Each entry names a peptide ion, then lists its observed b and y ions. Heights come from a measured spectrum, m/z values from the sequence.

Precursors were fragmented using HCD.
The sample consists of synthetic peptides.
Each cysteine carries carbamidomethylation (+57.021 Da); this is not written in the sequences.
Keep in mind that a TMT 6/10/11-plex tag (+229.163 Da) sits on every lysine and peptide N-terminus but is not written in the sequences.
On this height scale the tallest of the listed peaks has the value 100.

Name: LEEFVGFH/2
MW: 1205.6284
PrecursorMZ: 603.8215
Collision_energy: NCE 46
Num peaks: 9
156.08 100 y1
303.15 4 y2
343.25 15 b1
360.17 3 y3
472.30 24 b2
601.34 42 b3
748.41 16 b4
847.48 3 b5
904.50 2 b6

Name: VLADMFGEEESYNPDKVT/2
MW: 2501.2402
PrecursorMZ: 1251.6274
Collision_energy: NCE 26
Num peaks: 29
329.24 21 b1
442.32 19 b2
513.36 19 b3
576.39 65 y3
628.39 65 b4
691.42 2 y4
759.43 19 b5
788.47 35 y5
902.51 15 y6
906.50 19 b6
963.52 4 b7
1065.58 5 y7
1087.51 2 y17^2+
1092.56 10 b8
1142.56 34 b16^2+
1152.61 12 y8
1192.10 100 b17^2+
1221.60 11 b9
1281.65 8 y9
1350.64 9 b10
1410.69 6 y10
1437.68 3 b11
1539.74 2 y11
1596.76 5 y12
1600.74 3 b12
1714.78 5 b13
1743.83 2 y13
1874.87 4 y14
1926.86 3 b15

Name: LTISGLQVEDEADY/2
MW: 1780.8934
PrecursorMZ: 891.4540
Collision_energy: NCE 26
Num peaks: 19
182.08 22 y1
297.11 19 y2
343.25 7 b1
368.15 12 y3
444.30 8 b2
497.19 5 y4
557.39 33 b3
612.21 4 y5
644.42 26 b4
701.44 32 b5
741.26 8 y6
814.52 75 b6
840.33 5 y7
942.58 100 b7
1041.65 74 b8
1170.69 41 b9
1285.72 11 b10
1414.76 11 b11
1485.80 3 b12

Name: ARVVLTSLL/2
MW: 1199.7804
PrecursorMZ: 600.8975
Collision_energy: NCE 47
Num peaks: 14
132.10 75 y1
245.19 50 y2
301.21 46 b1
328.23 100 b4^2+
384.77 68 b5^2+
435.29 82 b6^2+
457.31 71 b2
478.81 61 b7^2+
535.35 11 b8^2+
556.38 36 b3
655.45 68 b4
768.53 36 b5
869.58 25 b6
956.61 29 b7

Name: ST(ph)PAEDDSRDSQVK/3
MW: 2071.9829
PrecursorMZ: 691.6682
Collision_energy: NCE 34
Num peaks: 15
317.20 4 b1
376.28 8 y1
475.34 4 y2
498.22 20 b2
524.80 72 y7^2+
582.31 14 y8^2+
603.40 2 y3
639.83 6 y9^2+
666.31 2 b4
690.43 5 y4
704.35 2 y10^2+
788.39 100 y12^2+
795.35 2 b5
805.46 3 y5
1025.40 7 b7

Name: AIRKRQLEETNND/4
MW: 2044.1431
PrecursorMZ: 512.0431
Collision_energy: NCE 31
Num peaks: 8
134.04 13 y1
248.09 8 y2
442.30 2 b7^3+
485.32 6 b8^3+
528.33 12 b9^3+
562.01 8 b10^3+
600.03 100 b11^3+
638.04 36 b12^3+

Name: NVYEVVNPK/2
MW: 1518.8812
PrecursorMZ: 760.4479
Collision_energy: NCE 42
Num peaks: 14
344.21 84 b1
376.28 28 y1
443.28 45 b2
473.33 100 y2
587.37 18 y3
606.34 24 b3
686.44 8 y4
735.39 61 b4
785.51 4 y5
834.46 29 b5
914.55 2 y6
933.52 10 b6
1047.57 6 b7
1077.61 2 y7

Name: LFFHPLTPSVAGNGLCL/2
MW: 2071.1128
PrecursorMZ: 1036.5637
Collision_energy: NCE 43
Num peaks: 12
132.10 2 y1
292.13 31 y2
343.25 46 b1
490.32 77 b2
591.85 1 b8^2+
635.36 3 b9^2+
637.39 100 b3
684.90 1 b10^2+
774.45 81 b4
871.50 6 b5
984.59 8 b6
1085.63 4 b7